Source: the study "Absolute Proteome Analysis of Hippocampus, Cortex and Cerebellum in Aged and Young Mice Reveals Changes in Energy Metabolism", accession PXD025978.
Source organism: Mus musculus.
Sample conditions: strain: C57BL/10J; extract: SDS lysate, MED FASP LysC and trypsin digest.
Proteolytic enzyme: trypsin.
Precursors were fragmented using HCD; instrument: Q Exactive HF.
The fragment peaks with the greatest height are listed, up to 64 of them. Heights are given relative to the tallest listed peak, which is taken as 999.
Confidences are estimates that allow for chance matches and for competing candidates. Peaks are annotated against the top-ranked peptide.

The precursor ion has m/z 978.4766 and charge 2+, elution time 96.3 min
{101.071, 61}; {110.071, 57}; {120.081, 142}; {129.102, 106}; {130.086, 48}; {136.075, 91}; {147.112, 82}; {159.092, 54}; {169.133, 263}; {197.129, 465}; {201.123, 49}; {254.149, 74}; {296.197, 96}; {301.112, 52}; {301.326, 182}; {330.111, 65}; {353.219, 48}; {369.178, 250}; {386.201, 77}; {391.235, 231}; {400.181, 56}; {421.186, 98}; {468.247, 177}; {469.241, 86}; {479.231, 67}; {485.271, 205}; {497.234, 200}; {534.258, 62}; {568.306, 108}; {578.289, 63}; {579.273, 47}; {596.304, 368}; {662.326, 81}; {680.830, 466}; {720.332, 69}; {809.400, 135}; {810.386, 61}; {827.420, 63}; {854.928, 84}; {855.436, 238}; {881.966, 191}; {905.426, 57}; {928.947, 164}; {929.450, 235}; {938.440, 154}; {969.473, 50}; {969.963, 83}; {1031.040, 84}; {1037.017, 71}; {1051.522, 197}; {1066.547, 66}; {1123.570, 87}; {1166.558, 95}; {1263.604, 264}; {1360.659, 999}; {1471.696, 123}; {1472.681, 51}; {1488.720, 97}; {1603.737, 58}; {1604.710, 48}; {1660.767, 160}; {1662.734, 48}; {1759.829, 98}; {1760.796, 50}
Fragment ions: 421.186 (y3), 662.326 (y5), 809.400 (y6), 938.440 (y7), 1051.522 (y8), 1166.558 (y9), 1263.604 (y10), 1360.659 (y11), 680.830 (y11(2+)), 1488.720 (y12), 1603.737 (y13), 1660.767 (y14), 1759.829 (y15), 928.947 (y16(2+)), 197.129 (b2), 296.197 (b3), 353.219 (b4), 468.247 (b5), 596.304 (b6), 905.426 (b9), 1471.696 (y12-NH3), 578.289 (b6-H2O), 579.273 (b6-NH3), 169.133 (a2), 568.306 (a6), 969.473 (precursor-H2O(2+)), 969.963 (precursor-NH3(2+)), 254.149 (int(PVG)), 301.112 (int(GDQ)), 369.178 (int(PVGD)), 400.181 (int(VGDQ)), 497.234 (int(PVGDQ)), 101.071 (imm(Q)), 120.081 (imm(F)), 929.450 (y16(2+) M+1)
Assignment: VPVGDQPPDIEFQIRDM
Conf.: 0.99
Next best: -
Modifications: none | Molecular formula: C86H134N22O28S | Monoisotopic mass: 1954.9459 Da | Precursor mass error: -3.7 ppm | Matched intensity: 69% | Backbone bonds with an ion: 13 of 16 | Measured neutral mass: 1954.939 Da | Peptide ends: one end was not made by the enzyme